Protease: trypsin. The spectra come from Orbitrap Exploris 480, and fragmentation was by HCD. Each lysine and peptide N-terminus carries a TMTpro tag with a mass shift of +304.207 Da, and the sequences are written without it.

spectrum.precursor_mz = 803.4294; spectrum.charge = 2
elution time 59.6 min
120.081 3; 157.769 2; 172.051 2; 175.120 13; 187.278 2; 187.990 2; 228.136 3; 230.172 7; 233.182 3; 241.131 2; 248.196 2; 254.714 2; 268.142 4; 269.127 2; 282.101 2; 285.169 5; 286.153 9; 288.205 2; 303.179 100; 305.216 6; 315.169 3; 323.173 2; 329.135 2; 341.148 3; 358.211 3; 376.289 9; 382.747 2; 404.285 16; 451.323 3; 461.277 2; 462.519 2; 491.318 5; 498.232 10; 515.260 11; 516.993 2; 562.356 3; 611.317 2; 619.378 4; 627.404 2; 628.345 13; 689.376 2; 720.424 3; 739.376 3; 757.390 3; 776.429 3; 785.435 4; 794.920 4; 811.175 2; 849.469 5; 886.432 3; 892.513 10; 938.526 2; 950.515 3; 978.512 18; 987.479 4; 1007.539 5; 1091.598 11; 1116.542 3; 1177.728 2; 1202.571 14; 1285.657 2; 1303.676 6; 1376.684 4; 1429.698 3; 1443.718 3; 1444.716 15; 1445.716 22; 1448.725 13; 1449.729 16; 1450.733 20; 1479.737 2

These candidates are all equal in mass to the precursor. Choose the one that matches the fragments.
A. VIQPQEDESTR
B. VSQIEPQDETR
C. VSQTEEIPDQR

C; VSQTEEIPDQR.

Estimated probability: 99%
Annotated peaks: y1 = 175.120, y2-H2O = 285.169, y2-NH3 = 286.153, y2 = 303.179, intact tag = 305.216, internal-PDQ = 341.148, a1 = 376.289, b1 = 404.285, b2 = 491.318, y4-NH3 = 498.232, y4 = 515.260, y5-NH3 = 611.317, b3 = 619.378, y5 = 628.345, b4 = 720.424, y6-H2O = 739.376, y6 = 757.390, precursor-NH3++ = 794.920, b5 = 849.469, y7 = 886.432, a6 = 950.515, b6 = 978.512, y8 = 987.479, b7 = 1091.598, y10 = 1202.571, b9-H2O = 1285.657, b9 = 1303.676